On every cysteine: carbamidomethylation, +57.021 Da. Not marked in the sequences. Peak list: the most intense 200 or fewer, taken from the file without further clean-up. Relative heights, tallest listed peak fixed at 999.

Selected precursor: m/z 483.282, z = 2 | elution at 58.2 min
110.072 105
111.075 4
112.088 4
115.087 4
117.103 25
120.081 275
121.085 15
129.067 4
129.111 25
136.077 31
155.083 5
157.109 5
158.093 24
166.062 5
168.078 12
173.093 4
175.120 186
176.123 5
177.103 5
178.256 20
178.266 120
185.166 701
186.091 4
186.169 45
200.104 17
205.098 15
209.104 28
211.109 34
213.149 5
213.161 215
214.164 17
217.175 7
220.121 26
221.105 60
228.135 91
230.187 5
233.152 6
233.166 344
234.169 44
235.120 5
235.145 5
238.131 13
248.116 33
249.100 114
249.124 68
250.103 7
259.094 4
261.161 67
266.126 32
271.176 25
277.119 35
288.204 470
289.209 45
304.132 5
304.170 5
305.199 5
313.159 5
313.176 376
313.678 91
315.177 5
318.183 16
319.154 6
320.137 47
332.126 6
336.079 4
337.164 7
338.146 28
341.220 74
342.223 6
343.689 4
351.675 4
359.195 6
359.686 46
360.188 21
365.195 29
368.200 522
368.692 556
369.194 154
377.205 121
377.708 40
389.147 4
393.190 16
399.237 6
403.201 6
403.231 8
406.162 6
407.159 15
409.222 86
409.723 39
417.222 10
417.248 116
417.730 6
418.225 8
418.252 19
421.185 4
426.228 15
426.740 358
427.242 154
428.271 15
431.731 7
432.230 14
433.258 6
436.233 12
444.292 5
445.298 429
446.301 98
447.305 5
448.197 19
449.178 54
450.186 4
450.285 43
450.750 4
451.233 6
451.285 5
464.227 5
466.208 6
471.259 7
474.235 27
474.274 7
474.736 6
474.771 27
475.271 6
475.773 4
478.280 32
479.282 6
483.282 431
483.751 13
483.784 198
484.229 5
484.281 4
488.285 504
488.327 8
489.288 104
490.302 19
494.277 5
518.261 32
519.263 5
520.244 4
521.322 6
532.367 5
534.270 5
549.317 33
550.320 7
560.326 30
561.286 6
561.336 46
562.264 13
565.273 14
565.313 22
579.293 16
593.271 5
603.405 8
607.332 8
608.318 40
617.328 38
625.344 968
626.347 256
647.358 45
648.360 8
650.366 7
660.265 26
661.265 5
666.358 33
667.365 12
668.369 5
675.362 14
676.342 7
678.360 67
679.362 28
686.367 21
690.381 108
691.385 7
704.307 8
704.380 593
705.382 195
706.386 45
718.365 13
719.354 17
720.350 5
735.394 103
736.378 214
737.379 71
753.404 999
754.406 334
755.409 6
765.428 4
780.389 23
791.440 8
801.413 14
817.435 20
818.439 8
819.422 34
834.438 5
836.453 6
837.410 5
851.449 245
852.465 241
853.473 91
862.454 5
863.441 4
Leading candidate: IVQHAELR
Certainty: almost certain
Other contenders: n/a
Modified residues: none
Monoisotopic mass: 964.5454 Da
Matched intensity: 69%
Residues the ladder does not order: none
Assigned peaks:
mz,ion
110.072,immonium H
111.075,immonium H iso1
112.088,immonium R-NH3
157.109,y1-H2O
158.093,y1-NH3
175.120,y1
176.123,y1 iso1
185.166,a2
186.169,a2 iso1
209.104,HA internal
213.161,b2
214.164,b2 iso1
228.135,VQ internal
238.131,QH-CO internal
266.126,QH internal
271.176,y2-NH3
288.204,y2
289.209,y2 iso1
304.170,y5-H2O 2+
313.176,y5 2+
313.678,y5 2+ iso1
320.137,HAE-H2O internal
337.164,QHA internal
338.146,HAE internal
341.220,b3
342.223,b3 iso1
365.195,VQH internal
368.200,y6-H2O 2+
368.692,y6-NH3 2+
369.194,y6-NH3 2+ iso1
377.205,y6 2+
377.708,y6 2+ iso1
399.237,y3-H2O
417.248,y3
418.252,y3 iso1
426.740,y7 2+
427.242,y7 2+ iso1
436.233,VQHA internal
450.285,a4
451.233,HAEL internal
451.285,a4 iso1
466.208,QHAE internal
471.259,y4-NH3
474.274,parent-H2O 2+
474.771,parent-NH3 2+
475.271,parent-NH3 2+ iso1
475.773,parent-NH3 2+ iso2
478.280,b4
479.282,b4 iso1
483.282,parent 2+
483.784,parent 2+ iso1
484.281,parent 2+ iso2
488.285,y4
489.288,y4 iso1
521.322,a5
549.317,b5
550.320,b5 iso1
607.332,y5-H2O
608.318,y5-NH3
625.344,y5
626.347,y5 iso1
650.366,a6
678.360,b6
679.362,b6 iso1
735.394,y6-H2O
736.378,y6-NH3
737.379,y6-NH3 iso1
753.404,y6
754.406,y6 iso1
755.409,y6 iso2
791.440,b7
852.465,y7
853.473,y7 iso1

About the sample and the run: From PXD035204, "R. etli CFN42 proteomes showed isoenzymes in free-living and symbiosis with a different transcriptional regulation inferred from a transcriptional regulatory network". Source organism: Rhizobium etli CFN 42. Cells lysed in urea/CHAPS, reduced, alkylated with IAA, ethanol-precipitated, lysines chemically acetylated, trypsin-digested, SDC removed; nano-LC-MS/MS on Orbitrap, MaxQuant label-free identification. Sample conditions: strain: CFN42; material: bacteroids from root nodules; setting: symbiosis with Phaseolus vulgaris; time: 18 days post-inoculation. The enzyme used for digestion was trypsin. Fragmentation: HCD; instrument: LTQ.